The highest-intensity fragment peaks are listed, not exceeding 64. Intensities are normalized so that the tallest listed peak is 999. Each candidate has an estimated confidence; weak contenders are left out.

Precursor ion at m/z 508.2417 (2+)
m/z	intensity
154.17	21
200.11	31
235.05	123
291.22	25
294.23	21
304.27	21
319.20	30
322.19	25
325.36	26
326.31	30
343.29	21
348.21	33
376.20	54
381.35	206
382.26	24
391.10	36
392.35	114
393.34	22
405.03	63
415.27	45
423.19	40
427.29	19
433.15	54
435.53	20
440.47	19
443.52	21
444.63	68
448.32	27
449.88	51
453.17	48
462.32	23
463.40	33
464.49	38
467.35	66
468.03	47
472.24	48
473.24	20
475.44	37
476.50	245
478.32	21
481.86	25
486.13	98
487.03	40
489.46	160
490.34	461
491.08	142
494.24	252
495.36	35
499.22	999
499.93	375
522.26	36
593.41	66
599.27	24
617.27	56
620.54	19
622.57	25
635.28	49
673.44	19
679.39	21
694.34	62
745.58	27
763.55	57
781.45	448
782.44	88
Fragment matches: precursor-H2O^2+ at 499.22, y7 at 781.45, y4 at 494.24, y3 at 381.35, b2 at 235.05, y7 isotope at 782.44, y5 at 593.41, b4-H2O at 405.03, b6-H2O at 617.27, b6 at 635.28, b4 at 423.19, b5 at 522.26, y4 isotope at 495.36, b3 at 322.19, y3 isotope at 382.26
Assignment: SM(ox)STVISM(ox)K - almost certain
Modified residues: oxidation on M2 and oxidation on M8
Formula: C40H74N10O16S2
Calculated mass: 1014.4726 Da
Intensity explained: 46%
Bond coverage: 5 of 8
Observed mass: 1014.469 Da

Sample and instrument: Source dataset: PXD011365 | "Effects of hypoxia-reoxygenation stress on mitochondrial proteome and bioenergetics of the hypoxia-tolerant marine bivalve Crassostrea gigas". Source organism: Magallana gigas. Experimental condition: material: gill mitochondria. The digesting enzyme was trypsin. The experiment used CID for fragmentation. Fragment masses are of low resolution, good to about 0.5 m/z.